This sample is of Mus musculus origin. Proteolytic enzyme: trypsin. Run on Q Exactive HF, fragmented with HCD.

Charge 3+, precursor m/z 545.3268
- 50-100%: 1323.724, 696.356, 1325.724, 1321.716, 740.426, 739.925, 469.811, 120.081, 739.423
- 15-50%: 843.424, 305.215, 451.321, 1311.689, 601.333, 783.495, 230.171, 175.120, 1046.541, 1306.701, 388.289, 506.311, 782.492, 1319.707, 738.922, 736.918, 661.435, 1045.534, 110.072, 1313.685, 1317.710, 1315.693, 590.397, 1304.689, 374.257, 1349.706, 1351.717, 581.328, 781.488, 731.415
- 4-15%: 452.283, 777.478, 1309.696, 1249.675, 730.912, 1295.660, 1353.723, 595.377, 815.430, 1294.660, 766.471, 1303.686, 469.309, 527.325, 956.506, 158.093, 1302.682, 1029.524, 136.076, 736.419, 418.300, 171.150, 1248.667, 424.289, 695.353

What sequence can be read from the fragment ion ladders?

A precursor at m/z 545.3268 with charge 3+ means a neutral mass of 1632.959 Da.

The b series is read from the N-terminus and starts from a proton (1.007):
b1 452.283: +451.276 = F with the terminal +304.21
b2 581.328: +129.045 = E
b3 696.356: +115.028 = D
b4 843.424: +147.068 = F
b5 956.506: +113.082 = L/I
What remains between the final b ion and the whole peptide (MH+, less water)? 659.45 = an unresolved gap

Together the steps give (+304.21)-FEDFL(659.45 Da), with each open stretch written as its mass. Read L as L or I.

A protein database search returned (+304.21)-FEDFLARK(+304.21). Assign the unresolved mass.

659.45: ARK(+304.21), 659.440 by calculation
Total: 1632.948 Da calculated, 1632.959 Da from the precursor.

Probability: 0.99
Fragment matches: 120.081 immonium F; 305.215 cleaved tag; 424.289 a1+; 451.321 y1+; 452.283 b1+; 469.811 y5++; 527.325 y6++; 581.328 b2+; 590.397 y2-NH3+; 661.435 y3-NH3+; 696.356 b3+; 815.430 a4+; 843.424 b4+; 956.506 b5+